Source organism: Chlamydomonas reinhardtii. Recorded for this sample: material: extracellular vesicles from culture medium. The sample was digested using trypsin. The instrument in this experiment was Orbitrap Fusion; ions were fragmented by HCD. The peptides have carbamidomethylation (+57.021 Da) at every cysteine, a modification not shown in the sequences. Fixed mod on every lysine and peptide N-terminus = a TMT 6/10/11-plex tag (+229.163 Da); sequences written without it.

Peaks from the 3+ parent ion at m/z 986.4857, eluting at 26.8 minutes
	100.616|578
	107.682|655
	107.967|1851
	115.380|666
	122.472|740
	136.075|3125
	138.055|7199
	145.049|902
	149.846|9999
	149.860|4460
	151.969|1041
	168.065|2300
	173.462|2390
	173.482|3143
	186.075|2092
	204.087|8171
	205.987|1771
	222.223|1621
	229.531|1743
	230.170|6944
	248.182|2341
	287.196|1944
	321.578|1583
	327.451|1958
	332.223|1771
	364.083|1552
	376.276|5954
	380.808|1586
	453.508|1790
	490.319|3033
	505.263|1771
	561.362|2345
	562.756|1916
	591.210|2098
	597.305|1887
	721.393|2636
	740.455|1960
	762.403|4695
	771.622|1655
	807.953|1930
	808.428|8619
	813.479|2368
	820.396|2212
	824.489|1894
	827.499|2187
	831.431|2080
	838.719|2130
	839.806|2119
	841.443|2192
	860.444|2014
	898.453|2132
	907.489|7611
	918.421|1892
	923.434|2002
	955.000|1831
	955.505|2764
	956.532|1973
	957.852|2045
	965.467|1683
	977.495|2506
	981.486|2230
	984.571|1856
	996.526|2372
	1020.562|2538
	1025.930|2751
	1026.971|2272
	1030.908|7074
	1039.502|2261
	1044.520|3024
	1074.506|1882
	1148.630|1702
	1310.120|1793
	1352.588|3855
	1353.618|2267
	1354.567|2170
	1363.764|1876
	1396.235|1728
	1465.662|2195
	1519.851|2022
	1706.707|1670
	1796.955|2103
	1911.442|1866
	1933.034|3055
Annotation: immonium Y (136.075), intact tag (230.170), y1 (376.276), y2 (490.319), y3 (561.362), y4 (721.393), b6 (762.403), y5 (808.428), y6 (907.489), y7 (1020.562), y8 (1148.630), b11 (1352.588), b12 (1465.662)
Possible peptides:
1. YGSGPACDSLDLSEQQLVSCANK, probability 99%
Modifications: only the fixed ones; Calculated mass: 2956.4312 Da; Intensity explained: 25%; Bond coverage: 11 of 22; Species: Chlamydomonas reinhardtii; Order taken from the database: Y1-A6, C7-D11, S13-Q15